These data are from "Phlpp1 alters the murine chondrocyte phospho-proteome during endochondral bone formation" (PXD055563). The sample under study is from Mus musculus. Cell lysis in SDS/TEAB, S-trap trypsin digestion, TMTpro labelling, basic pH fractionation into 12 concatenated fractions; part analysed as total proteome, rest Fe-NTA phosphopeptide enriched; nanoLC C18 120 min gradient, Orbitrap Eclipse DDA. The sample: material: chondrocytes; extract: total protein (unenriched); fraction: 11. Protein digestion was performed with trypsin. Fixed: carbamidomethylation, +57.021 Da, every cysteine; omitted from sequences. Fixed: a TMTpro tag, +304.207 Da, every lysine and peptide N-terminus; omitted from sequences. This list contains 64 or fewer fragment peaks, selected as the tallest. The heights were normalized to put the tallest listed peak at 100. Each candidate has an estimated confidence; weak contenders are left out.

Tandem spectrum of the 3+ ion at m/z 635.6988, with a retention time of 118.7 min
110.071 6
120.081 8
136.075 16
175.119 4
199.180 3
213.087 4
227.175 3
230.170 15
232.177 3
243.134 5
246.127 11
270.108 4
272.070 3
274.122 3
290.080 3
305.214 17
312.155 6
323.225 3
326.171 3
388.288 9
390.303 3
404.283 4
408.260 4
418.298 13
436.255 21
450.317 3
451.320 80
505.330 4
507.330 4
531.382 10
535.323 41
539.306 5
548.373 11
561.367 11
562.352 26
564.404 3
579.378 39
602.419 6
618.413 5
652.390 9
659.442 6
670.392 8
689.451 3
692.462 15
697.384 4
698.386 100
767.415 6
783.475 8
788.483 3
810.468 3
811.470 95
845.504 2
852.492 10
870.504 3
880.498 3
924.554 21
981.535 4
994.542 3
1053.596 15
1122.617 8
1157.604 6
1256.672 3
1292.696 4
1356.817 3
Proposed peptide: MVYLLECLQK [99%]
PTMs: only the fixed ones | Molecular formula: C74[13C]14H147N15[15N]4O22S2 | Theoretical neutral mass: 1904.0761 Da | Intensity explained: 74% | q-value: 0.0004 | From protein: Probable ATP-dependent RNA helicase DDX41 (Ddx41, Q91VN6) | Species: Mus musculus | Neutral mass: 1904.075 Da | Stretches of unproven order: none
Peak assignments:
136.075: Imm-Y
199.180: LL-28 internal
227.175: LL internal
243.134: LE internal
246.127: CL-28 internal
272.070: EC-18 internal
274.122: CL internal
290.080: EC internal
305.214: tag ion
408.260: a1
436.255: b1
451.320: y1
507.330: a2
535.323: b2
561.367: y2-18
562.352: y2-17
579.378: y2
670.392: a3
692.462: y3
698.386: b3
783.475: a4
811.470: b4
852.492: y4
924.554: b5
981.535: y5
1053.596: b6